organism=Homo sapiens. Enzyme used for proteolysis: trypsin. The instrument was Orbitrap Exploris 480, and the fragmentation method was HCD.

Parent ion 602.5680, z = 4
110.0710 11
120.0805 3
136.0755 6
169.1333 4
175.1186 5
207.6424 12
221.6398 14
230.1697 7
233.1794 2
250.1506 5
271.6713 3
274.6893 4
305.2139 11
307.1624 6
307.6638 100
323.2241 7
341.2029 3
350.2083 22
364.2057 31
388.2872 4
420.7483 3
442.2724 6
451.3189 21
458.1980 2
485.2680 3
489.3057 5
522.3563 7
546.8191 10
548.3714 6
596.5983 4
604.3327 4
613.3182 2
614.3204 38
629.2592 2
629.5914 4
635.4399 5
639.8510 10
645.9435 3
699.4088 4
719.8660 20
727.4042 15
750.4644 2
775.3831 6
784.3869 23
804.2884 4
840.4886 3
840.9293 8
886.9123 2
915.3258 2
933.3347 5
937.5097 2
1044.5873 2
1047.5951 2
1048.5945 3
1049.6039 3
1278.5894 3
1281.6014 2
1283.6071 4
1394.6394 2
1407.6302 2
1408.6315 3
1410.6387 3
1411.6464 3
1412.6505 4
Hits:
* [TMTpro]-HGDLLEC[Carbamidomethyl]ADDRADLAK[TMTpro] [confident]
Modifications: a TMTpro tag on the N-terminus, carbamidomethylation on C7 and a TMTpro tag on K16
Molecular formula: C89[13C]14H169N25[15N]4O34S
Error: -1.2 ppm
Intensity explained: 70%
Bond coverage: 14 of 15
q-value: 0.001
Cleavage: one end was not made by the enzyme
Order not shown by the fragments: R11-A12
Peak annotations: 110.0710 (immonium H), 221.6398 (b1++), 250.1506 (b2++), 305.2139 (whole tag), 307.6638 (b3++), 364.2057 (b4++), 420.7483 (b5++), 442.2724 (b1), 451.3189 (y1), 458.1980 (ADDR internal), 485.2680 (b6++), 489.3057 (y6++), 522.3563 (y2), 546.8191 (y7++), 604.3327 (y8++), 614.3204 (b3), 635.4399 (y3), 639.8510 (y9++), 699.4088 (a4), 719.8660 (y10++), 727.4042 (b4), 750.4644 (y4), 775.3831 (y11-H2O++), 784.3869 (y11++), 840.4886 (b5), 840.9293 (y12++), 886.9123 (b13++), 1412.6505 (b10-H2O)